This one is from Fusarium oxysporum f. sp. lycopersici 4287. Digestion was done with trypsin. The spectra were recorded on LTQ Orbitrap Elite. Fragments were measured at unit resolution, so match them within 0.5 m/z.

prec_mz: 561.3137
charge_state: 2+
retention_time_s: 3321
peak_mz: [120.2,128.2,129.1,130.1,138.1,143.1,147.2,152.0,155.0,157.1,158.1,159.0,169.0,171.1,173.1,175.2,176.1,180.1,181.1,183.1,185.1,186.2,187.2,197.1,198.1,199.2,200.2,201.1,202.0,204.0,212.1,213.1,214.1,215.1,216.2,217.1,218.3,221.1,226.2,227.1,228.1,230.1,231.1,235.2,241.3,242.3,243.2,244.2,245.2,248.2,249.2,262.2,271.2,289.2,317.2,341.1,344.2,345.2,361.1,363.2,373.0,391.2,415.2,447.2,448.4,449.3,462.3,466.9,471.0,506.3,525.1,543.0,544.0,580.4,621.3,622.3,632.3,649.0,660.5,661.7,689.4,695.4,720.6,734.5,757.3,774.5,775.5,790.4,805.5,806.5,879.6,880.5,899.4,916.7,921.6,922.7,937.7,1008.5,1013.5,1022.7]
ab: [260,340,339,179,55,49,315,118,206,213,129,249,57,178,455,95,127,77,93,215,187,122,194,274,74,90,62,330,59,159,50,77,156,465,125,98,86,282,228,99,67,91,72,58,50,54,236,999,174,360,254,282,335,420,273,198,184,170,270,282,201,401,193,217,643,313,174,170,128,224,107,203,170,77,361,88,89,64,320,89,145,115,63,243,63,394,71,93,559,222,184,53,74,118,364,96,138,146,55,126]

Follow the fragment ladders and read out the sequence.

The 2+ precursor at m/z 561.3137 corresponds to a neutral mass of 1120.613 Da.

The y ladder begins at 19.018 (water plus a proton) and is read from the C-terminus:
y1 147.2: +128.2 = K/Q
y2 248.2: +101.0 = T
y4 448.4: +200.2 = a gap that may be A + E, or L/I + S, or T + V (this step gives no order)
y6 660.5: +212.1 = a gap that may be D + P, or L/I + V (this step gives no order)
y7 774.5: +114.0 = N
y8 921.6: +147.1 = F
y9 1022.7: +101.1 = T
From the end of the y ladder to the whole peptide (MH+): 98.9 = V

b series (read from the N-terminus; start 1.007, a proton):
b2 201.1: +200.1 = a gap that may be A + E, or L/I + S, or T + V (this step gives no order)
b4 462.3: +261.2 = a gap that may be C(+57.02) + T, or F + N, or M(+15.99) + N (this step gives no order)

Partial sequence: VTFN[gap 212.1][gap 200.2]T(K/Q).

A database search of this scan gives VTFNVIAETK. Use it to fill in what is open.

Gap 212.1 -> VI (212.152)
Gap 200.2 -> AE (200.080)
The whole peptide comes to 1120.613 Da, against 1120.613 measured.

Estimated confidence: near certain
What each peak is: 120.2 -> Imm-F | 147.2 -> y1 | 173.1 -> a2 | 183.1 -> b2-H2O | 201.1 -> b2 | 248.2 -> y2 | 448.4 -> y4 | 462.3 -> b4 | 660.5 -> y6 | 661.7 -> y6 isotope | 774.5 -> y7 | 775.5 -> y7 isotope | 921.6 -> y8 | 922.7 -> y8 isotope | 1022.7 -> y9